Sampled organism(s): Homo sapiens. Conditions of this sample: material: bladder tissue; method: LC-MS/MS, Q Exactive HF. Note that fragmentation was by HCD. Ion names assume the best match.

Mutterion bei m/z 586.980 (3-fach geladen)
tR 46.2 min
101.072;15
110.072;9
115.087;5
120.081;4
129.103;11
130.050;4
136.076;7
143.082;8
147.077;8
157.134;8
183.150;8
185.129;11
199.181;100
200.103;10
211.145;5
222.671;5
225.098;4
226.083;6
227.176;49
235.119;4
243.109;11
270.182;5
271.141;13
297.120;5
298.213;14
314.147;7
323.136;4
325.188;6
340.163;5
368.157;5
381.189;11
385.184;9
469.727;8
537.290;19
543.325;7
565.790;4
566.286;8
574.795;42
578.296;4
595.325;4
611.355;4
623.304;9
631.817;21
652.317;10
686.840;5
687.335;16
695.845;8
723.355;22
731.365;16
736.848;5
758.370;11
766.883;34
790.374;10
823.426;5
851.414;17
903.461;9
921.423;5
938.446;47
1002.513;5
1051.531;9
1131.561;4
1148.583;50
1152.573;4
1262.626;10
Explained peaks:
  101.072 imm Q
  110.072 imm H
  115.087 internal AA-CO
  130.050 y1-NH3
  143.082 internal AA
  147.077 y1
  157.134 internal LA-CO
  183.150 internal PL-CO
  185.129 internal LA
  199.181 a2
  200.103 internal AQ
  211.145 internal PL
  227.176 b2
  235.119 internal PH
  243.109 internal QN
  271.141 internal AAQ
  298.213 b3
  314.147 internal AQN
  325.188 internal NPL
  340.163 internal QNP
  381.189 y3
  385.184 internal AAQN
  469.727 y8^2+
  537.290 y4
  565.790 y10-H2O^2+
  566.286 y10-NH3^2+
  574.795 y10^2+
  611.355 b6
  623.304 y11-NH3^2+
  631.817 y11^2+
  652.317 y5
  686.840 y12-H2O^2+
  687.335 y12-NH3^2+
  695.845 y12^2+
  723.355 y6
  731.365 y13^2+
  758.370 y14-NH3^2+
  766.883 y14^2+
  823.426 y15^2+
  851.414 y7
  921.423 y8-NH3
  938.446 y8
  1051.531 y9
  1131.561 y10-NH3
  1148.583 y10
  1262.626 y11
Candidate: LLAAQNPLSQADRPHQ
Estimated probability: 99%
Modified residues: none
Intensity explained: 87%
Taxon: Homo sapiens
Measured neutral mass: 1757.918 Da
Stretches of unproven order: P14-H15